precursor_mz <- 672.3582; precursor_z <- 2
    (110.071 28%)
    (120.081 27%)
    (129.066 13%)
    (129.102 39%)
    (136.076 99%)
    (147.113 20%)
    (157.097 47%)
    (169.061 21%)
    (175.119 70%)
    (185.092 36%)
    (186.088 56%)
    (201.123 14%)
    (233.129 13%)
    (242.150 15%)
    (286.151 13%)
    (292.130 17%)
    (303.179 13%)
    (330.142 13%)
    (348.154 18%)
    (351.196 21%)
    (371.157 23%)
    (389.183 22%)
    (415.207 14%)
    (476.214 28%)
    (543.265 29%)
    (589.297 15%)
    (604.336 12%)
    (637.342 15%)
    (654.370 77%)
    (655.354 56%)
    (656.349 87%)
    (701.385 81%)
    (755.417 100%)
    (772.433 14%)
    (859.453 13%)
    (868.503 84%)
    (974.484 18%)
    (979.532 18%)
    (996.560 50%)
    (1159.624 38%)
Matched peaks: 110.071 = immonium H, 136.076 = immonium Y, 157.097 = a2+, 175.119 = y1+, 185.092 = b2+, 242.150 = internal QL, 292.130 = internal YQ, 330.142 = b3-H2O+, 348.154 = b3+, 389.183 = internal PYQ, 415.207 = y3+, 476.214 = b4+, 543.265 = y4+, 589.297 = b5+, 656.349 = y5+, 755.417 = y6+, 868.503 = y7+, 979.532 = y8-NH3+, 996.560 = y8+, 1159.624 = y9+
Candidate: SPYQLVLQH(ox)SR
Confidence: 0.75
Not ruled out: another sequence or form (confidence 0.25)

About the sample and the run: Species sampled: Homo sapiens. The sample: material: integrin adhesion complexes from keratinocytes; time: 72 h culture; extract: DTBP-crosslinked integrin adhesion complex isolation, in-gel trypsin digestion. enzyme=trypsin. The instrument used was Q Exactive HF.